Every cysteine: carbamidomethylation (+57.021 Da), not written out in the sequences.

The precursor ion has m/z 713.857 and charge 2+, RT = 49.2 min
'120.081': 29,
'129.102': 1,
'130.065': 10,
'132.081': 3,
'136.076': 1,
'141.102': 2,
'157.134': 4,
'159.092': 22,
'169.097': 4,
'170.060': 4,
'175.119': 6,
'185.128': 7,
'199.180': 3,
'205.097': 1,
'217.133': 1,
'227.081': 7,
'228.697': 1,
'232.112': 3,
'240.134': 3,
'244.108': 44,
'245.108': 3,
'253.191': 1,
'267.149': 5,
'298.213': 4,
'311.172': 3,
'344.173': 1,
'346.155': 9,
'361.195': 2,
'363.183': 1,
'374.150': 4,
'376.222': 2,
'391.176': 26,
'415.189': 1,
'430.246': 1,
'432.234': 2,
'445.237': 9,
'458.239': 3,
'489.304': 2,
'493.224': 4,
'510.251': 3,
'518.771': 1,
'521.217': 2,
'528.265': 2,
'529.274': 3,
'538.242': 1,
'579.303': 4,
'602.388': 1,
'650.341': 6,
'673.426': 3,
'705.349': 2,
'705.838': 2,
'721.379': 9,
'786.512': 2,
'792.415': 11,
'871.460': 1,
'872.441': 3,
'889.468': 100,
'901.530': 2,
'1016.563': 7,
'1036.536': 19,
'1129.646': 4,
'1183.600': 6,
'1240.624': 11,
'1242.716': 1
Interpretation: WGFFPAAAFAWR
Match probability: 99%
Monoisotopic mass: 1425.6982 Da
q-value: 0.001
Precursor neutral mass: 1425.699 Da
Order taken from the database: none
Peak assignments:
* 889.468 = y8
* 244.108 = b2
* 120.081 = immonium F
* 391.176 = b3
* 159.092 = immonium W
* 1036.536 = y9
* 1240.624 = y11
* 792.415 = y7
* 721.379 = y6
* 445.237 = y8²⁺
* 650.341 = y5
* 175.119 = y1
* 1183.600 = y10
* 579.303 = y4
* 169.097 = int PA
* 529.274 = int PAAAFA
* 311.172 = int PAAA
* 240.134 = int PAA
* 872.441 = y8-NH3
* 510.251 = a4
* 458.239 = int PAAAF
* 141.102 = int PA-CO
* 705.349 = parent-NH3²⁺
* 432.234 = y3
* 361.195 = y2
* 363.183 = a3
* 538.242 = b4
* 205.097 = int GF
* 518.771 = y9²⁺
* 344.173 = y2-NH3

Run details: Digestion protease: trypsin. Instrument: Q Exactive HF (fragmentation by HCD).